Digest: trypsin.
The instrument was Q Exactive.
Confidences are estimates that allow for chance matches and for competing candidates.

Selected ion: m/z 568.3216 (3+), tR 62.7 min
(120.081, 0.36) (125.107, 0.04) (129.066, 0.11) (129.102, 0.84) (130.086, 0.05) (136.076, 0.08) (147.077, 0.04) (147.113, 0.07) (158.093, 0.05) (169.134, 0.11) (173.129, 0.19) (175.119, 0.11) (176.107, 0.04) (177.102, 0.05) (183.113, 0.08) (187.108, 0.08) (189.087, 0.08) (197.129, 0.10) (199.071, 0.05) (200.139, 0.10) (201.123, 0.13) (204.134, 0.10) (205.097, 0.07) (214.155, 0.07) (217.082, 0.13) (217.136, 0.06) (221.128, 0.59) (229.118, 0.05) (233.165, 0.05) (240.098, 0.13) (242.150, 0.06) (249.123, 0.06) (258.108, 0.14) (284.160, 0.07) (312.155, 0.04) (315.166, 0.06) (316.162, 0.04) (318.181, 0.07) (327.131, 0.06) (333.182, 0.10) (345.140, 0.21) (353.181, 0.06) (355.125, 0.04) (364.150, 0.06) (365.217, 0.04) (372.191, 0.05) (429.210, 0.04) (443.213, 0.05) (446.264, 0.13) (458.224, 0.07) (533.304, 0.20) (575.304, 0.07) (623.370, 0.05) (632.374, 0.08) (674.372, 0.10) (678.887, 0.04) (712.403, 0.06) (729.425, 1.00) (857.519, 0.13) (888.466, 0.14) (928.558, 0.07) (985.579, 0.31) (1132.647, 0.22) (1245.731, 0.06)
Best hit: LSEQLFGAKPVSLTGR
Match probability: 0.99
Formula: C76H127N21O23
Calculated mass: 1701.9414 Da
Mass error: +0.9 ppm
Matched peaks:
729.425,y7
120.081,imm. F
985.579,y10
1132.647,y11
345.140,int SEQ
533.304,y5
173.129,a2
258.108,int EQ
240.098,int EQ-18
217.082,int SE
201.123,b2
857.519,y8
175.119,y1
129.066,int GA
169.134,int PV-28
200.139,int AK
197.129,int PV
183.113,b2-18
632.374,y6
187.108,int VS
189.087,int SE-28
205.097,int FG
214.155,int QL-28
928.558,y9
318.181,int LFG
458.224,b4
284.160,int PVS
1245.731,y12
242.150,int QL
327.131,int SEQ-18
712.403,y7-17
623.370,y12^2+
199.071,int SE-18
158.093,y1-17
177.102,int FG-28
312.155,b3-18
365.217,y7^2+
316.162,y3-17
678.887,y13-17^2+